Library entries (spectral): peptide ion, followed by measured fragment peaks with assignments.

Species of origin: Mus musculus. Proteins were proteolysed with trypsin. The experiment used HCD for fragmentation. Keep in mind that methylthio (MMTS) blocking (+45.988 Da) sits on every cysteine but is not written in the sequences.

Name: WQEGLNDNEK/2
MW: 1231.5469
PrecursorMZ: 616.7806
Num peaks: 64
143.118 35
147.113 142 y1
159.092 692 imm W
170.060 700
171.113 88
173.128 48
175.119 34
178.225 36
181.061 35
187.087 86
201.123 132
204.113 243
215.118 62
244.093 40 int NE
246.181 110
253.097 35
258.144 63 y2-18
260.197 57
270.123 37
276.155 35 y2
287.151 56 a2
298.118 392 b2-17
303.203 376
314.207 63
315.145 264 b2
329.182 53
339.203 42
353.218 91
357.176 81
357.213 63
368.254 35
371.229 436
390.198 139 y3
410.134 60
416.287 312
424.291 35
442.302 213
444.187 51 b3
452.287 97
470.297 169
505.225 108 y4
514.736 146 y9-18^2+
535.227 39
598.395 54
599.754 317
602.240 53 y5-17
608.268 73 precursor-17^2+
619.268 236 y5
649.297 49
732.352 82 y6
762.381 57
772.355 36
789.373 514 y7
873.414 37
890.444 34
900.406 248 y8-18
918.416 999 y8
991.486 58
1011.438 53
1012.429 55
1028.465 43 y9-18
1029.448 810 y9-17
1046.475 171 y9
1062.524 69
Chance of being right: 99%

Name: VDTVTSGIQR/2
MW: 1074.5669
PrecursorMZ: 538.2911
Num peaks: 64
141.066 23
147.113 54
159.077 47
167.055 34
167.082 29
169.097 49
171.149 32
173.128 129 int TV-28
175.119 70 y1
183.113 24 int TV-18
187.071 98
187.108 83 a2
201.123 97 int TV
209.103 50
215.103 214 b2
217.082 34 int DT
244.166 50
270.145 41
272.123 22
294.181 24
298.140 206 b3-18
299.062 125
301.059 132
301.187 25
303.177 28 y2
316.116 45
316.150 200 b3
351.203 25
361.027 22
369.213 100
387.224 27
397.208 68 b4-18
399.187 24
417.034 96
422.238 152 y8-18^2+
440.731 23
442.241 31
445.240 33
473.283 138 y4
479.751 60 y9-18^2+
488.291 31
489.719 80
505.107 48
528.784 27
529.284 62 precursor-18^2+
559.329 25
560.315 277 y5
584.340 81
659.372 56
660.376 101
661.363 999 y6
682.286 25
720.451 52
758.443 22
759.443 49
760.432 259 y7
807.485 24
814.391 41
861.479 318 y8
866.433 28
888.486 46
937.473 37
958.494 42 y9-18
976.506 186 y9
Chance of being right: 99%

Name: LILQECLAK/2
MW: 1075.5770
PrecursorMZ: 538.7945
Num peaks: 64
84.045 79 imm E-18
86.097 999 imm L/I
102.055 156 imm E
104.053 68
110.072 42
120.081 679
122.009 49
129.102 80 y1-18
130.086 42 y1-17
132.102 40
133.061 40
136.076 267
143.118 82
147.113 65 y1
171.113 55
173.128 48
175.119 98
183.149 464
187.144 44
199.180 667 a2
201.123 43 y2-17
211.144 164
213.050 71
218.150 42 y2
219.134 175
227.175 229 b2
235.108 78
235.119 62
242.150 63
249.160 47
260.197 46
261.090 48
265.118 76
275.102 41
288.203 59
292.129 105
293.113 72
299.061 50
301.058 77
303.294 142
305.195 68
320.124 141
350.135 78
353.721 132
389.146 64
407.158 59
472.326 94
480.230 73 y4
488.284 49
609.275 112 y5
609.384 70
662.289 52
706.436 457
720.306 74 y6-17
733.361 52
734.411 43
737.333 117 y6
761.356 75
777.426 44
819.519 56
850.417 443 y7
890.556 54
963.500 48 y8
1110.637 46
Chance of being right: 99%